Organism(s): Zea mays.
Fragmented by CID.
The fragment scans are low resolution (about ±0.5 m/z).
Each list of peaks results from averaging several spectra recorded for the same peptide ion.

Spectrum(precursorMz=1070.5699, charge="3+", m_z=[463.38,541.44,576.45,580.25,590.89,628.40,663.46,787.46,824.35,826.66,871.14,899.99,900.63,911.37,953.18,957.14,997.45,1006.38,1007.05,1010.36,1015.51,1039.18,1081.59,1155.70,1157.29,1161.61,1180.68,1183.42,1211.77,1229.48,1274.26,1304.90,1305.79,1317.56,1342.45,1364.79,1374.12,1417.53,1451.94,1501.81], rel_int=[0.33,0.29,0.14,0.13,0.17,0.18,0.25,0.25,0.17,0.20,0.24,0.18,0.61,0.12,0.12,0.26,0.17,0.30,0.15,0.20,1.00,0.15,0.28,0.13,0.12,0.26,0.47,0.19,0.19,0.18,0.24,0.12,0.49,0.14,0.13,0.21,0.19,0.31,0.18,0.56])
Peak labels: 463.38 y2 | 541.44 y8++ | 576.45 y3 | 590.89 y9++ | 663.46 y4 | 787.46 b6 | 826.66 y14++ or y5 | 871.14 b16-H2O++ | 900.63 b7 | 953.18 y17++ | 957.14 b18-H2O++ | 1015.51 b19++ | 1081.59 y8 | 1155.70 y21++ | 1157.29 b22++ | 1161.61 b9 | 1180.68 y9 | 1274.26 b24++ | 1305.79 b11 | 1317.56 b25++ | 1374.12 b26++ | 1417.53 b27++ | 1451.94 y12 | 1501.81 b13
Proposed sequence: [+229.1629]-IGGGC[+57.0215]ILC[+57.0215]TGSPVGSLGDVVPSAYSISK[+229.1629]
Estimated probability: 90%
Other possibilities: none in contention
Mods: a TMT 6/10/11-plex tag on the N-terminus, carbamidomethylation on C5, carbamidomethylation on C8 and a TMT 6/10/11-plex tag on K28 | Calculated monoisotopic mass: 3208.6878 Da | Matched intensity: 72% | Backbone bonds with an ion: 13 of 27 | Residues the ladder does not order: I1-I6, C8-T9, G10-S11, P12-V13, G14-L16, G17-V19, P21-S22, A23-Y24